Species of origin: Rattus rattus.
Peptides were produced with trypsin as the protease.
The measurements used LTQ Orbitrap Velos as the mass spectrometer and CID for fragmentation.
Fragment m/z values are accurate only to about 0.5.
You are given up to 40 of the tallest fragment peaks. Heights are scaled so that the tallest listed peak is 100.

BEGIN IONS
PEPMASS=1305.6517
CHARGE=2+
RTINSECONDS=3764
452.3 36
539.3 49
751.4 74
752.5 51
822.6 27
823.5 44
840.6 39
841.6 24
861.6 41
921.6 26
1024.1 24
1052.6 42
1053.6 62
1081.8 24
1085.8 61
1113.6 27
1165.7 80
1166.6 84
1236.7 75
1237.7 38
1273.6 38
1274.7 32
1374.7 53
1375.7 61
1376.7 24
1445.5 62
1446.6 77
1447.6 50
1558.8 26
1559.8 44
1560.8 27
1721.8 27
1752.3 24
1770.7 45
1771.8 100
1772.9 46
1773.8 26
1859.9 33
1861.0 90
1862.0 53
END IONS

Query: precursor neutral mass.
2609.289 Da, the result of (m/z minus 1.00728) times 2.

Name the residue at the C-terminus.
K = lysine.

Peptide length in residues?
The peptide has 18 residues.

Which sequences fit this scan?
[iTRAQ8plex]-FSPDSTLLATC[Carbamidomethyl]SADQTC[Carbamidomethyl]K[iTRAQ8plex]
Est. probability: 0.99
Alternatives: n/a

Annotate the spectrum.
b8 1165.7 | b9 1236.7 | b4 751.4 | y10 1445.5 | y9 1374.7 | b2 539.3 | y13 1772.9 | b7 1052.6 | y4 840.6 | b9 iso1 1237.7 | y8 1273.6 | b1 452.3 | y14 1859.9 | y8 iso1 1274.7 | y7 1113.6 | y13 iso1 1773.8 | y11 1558.8 | y14-18^2+ or b6-18 921.6 | y4 iso1 841.6

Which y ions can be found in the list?
y4, y7, y8, y9, y10, y11, y13 and y14.

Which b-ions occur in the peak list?
b1, b2, b4, b7, b8 and b9.

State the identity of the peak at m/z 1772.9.
m/z 1772.9 is due to y13, that is, the last 13 residues (TLLATCSADQTCK), charge 1+.

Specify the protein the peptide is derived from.
Target of rapamycin complex subunit LST8 (Mlst8, Q9Z2K5, Rattus norvegicus), residues 228 to 245; the same sequence is also encoded elsewhere (other genes: 1).